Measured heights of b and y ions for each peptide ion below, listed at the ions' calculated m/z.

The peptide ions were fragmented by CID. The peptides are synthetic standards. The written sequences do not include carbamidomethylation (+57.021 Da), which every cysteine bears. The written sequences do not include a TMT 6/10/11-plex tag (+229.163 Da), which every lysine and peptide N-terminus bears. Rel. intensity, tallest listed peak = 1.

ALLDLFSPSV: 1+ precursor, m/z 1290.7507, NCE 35
(414.291 0.05) b2
(527.375 0.09) b3
(642.402 0.72) b4
(755.486 0.43) b5
(902.555 0.69) b6
(989.587 1.00) b7
(1086.640 0.02) b8
(1173.672 0.22) b9

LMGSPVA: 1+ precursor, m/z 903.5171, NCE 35
(343.254 0.15) b1
(474.295 0.22) b2
(531.316 0.25) b3
(561.270 0.02) y6
(618.348 1.00) b4
(715.401 0.04) b5
(814.469 0.68) b6

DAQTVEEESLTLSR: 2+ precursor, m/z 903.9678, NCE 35
(262.151 0.01) y2
(345.197 0.69) b1
(375.235 0.05) y3
(416.234 0.29) b2
(476.283 0.12) y4
(544.293 0.64) b3
(589.367 0.13) y5
(632.325 0.01) y11^2
(645.341 0.52) b4
(676.399 0.86) y6
(744.409 0.73) b5
(805.441 0.65) y7
(873.452 1.00) b6
(934.484 0.61) y8
(1002.494 0.59) b7
(1063.527 0.69) y9
(1131.537 0.73) b8
(1162.595 0.54) y10
(1218.569 0.21) b9
(1263.643 0.71) y11
(1331.653 0.11) b10
(1391.701 0.21) y12
(1432.700 0.12) b11
(1462.738 0.70) y13
(1545.785 0.03) b12
(1632.817 0.12) b13

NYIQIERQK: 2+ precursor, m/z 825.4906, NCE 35
(344.213 0.56) b1
(376.276 0.46) y1
(395.243 0.08) y4^2
(451.785 0.02) y5^2
(504.334 0.30) y2
(507.276 0.62) b2
(515.814 0.04) y6^2
(572.356 0.04) y7^2
(573.827 0.21) b7^2
(620.361 0.48) b3
(637.856 0.21) b8^2
(653.888 0.05) y8^2
(660.435 1.00) y3
(748.419 0.81) b4
(789.478 0.61) y4
(861.503 0.15) b5
(902.562 0.18) y5
(990.546 0.83) b6
(1030.621 0.43) y6
(1143.705 0.28) y7
(1146.647 0.20) b7
(1274.705 0.14) b8
(1306.768 0.25) y8

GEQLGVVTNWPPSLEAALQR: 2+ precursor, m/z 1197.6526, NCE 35
(416.262 0.08) y3
(487.299 0.02) y4
(544.293 0.14) b3
(558.336 0.10) y5
(657.377 0.12) b4
(687.378 0.03) y6
(714.398 0.23) b5
(800.462 0.04) y7
(813.467 0.35) b6
(887.495 0.04) y8
(912.535 0.27) b7
(926.010 0.02) y17^2
(984.547 0.14) y9
(1013.583 0.11) b8
(1081.600 1.00) y10
(1127.626 0.32) b9
(1267.679 0.24) y11
(1313.705 0.49) b10
(1381.722 0.14) y12
(1410.758 0.02) b11
(1482.770 0.30) y13
(1581.838 0.23) y14
(1594.843 0.01) b13
(1680.907 0.04) y15
(1707.927 0.01) b14
(1737.928 0.15) y16
(1836.969 0.03) b15
(1851.012 0.04) y17
(1908.006 0.02) b16
(1979.071 0.03) y18

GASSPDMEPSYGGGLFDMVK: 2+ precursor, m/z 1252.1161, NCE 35
(358.229 0.02) b2
(376.276 0.10) y1
(445.261 0.08) b3
(475.344 0.06) y2
(532.293 0.19) b4
(606.385 0.46) y3
(721.412 0.09) y4
(744.373 0.82) b6
(750.392 0.02) y12^2
(868.480 0.12) y5
(875.413 0.20) b7
(981.564 0.04) y6
(986.473 0.06) y16^2
(1004.456 0.94) b8
(1038.586 0.08) y7
(1095.607 0.11) y8
(1101.508 0.03) b9
(1152.628 0.31) y9
(1188.540 0.08) b10
(1315.692 0.10) y10
(1351.604 0.09) b11
(1402.724 0.06) y11
(1408.625 0.06) b12
(1465.647 0.04) b13
(1499.777 1.00) y12
(1522.668 0.03) b14
(1628.819 0.08) y13
(1635.752 0.05) b15
(1759.860 0.38) y14
(1782.821 0.05) b16
(1874.887 0.02) y15
(1897.848 0.26) b17
(1971.939 0.15) y16